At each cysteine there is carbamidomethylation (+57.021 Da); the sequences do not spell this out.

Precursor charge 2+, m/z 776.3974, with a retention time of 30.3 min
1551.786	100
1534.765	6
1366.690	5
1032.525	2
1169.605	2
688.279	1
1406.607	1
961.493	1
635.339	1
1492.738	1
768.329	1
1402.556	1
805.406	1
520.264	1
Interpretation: WPVHAVDVGMALEK
Reliability: 90%
Modified residues: none
Cleavages seen: 4 of 13
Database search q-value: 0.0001
Protein: NAD-dependent epimerase/dehydratase domain-containing protein (PDIGIT_LOCUS12182, A0A9W4URJ1)
Protein positions: 254-267
Taxon: Periconia digitata
Order taken from the database: W1-V3, A5-D7, V8-G9, M10-K14
Annotated peaks: 520.264 [b4], 805.406 [b7], 961.493 [b9], 1032.525 [y10], 1169.605 [y11]

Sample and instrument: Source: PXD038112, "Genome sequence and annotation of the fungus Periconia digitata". Derived from Periconia digitata. Sample details: strain: Y3 (CNCM I-4278); material: mycelium. Digested with trypsin. MS used: timsTOF Pro.